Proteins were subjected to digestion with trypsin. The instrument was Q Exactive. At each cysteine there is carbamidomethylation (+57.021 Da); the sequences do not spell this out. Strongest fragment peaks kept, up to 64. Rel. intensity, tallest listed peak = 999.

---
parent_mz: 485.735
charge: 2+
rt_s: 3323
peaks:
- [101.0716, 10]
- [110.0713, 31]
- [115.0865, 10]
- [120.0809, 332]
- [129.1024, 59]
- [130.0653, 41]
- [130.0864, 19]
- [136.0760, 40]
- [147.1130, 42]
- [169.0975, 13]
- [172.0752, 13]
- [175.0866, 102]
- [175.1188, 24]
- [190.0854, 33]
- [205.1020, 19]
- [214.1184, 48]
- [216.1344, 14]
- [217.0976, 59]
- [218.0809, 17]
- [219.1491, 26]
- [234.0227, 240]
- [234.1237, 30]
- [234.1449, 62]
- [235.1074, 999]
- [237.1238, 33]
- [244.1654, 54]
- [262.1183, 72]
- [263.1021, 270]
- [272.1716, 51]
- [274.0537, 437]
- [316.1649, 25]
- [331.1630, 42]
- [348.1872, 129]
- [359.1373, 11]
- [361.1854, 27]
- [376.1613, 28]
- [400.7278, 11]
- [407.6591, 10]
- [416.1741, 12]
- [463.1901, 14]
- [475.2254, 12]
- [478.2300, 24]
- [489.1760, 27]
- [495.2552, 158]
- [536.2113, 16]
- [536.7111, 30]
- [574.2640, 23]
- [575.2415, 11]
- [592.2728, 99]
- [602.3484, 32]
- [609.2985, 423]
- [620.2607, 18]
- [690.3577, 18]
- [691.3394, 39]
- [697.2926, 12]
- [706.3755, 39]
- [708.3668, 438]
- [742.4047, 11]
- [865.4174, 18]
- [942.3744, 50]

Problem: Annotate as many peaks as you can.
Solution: y1 +K = 147.11, y2 +S = 234.14, y3 +N = 348.19, y4 +F = 495.26, y5 +N = 609.30, y6 +V = 708.37, b2 +DF = 263.10, y1-18 = 129.10, y1-17 = 130.09, y2-18 = 216.13, y3-17 = 331.16, y4-17 = 478.23, y5-17 = 592.27, y6-18 = 690.36, y6-17 = 691.34, a2 = 235.11, internal VN = 214.12, internal NF-28 = 234.12, internal NF = 262.12, internal FVN = 361.19, internal NFN = 376.16, internal NFNS = 463.19, imm F = 120.08

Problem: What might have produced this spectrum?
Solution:
1) DFVNFNSK (prob. 99%)

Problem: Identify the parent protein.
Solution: Uncharacterized protein, isoform F (CG10977, M9PBR6), residues 300 to 307; number of other genes with the same peptide: 4.

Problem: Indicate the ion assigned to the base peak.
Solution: The peak at m/z 235.1074 is the ion a2, which here means the first 2 residues (DF), charge 1+, minus CO.

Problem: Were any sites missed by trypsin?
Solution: No missed cleavages.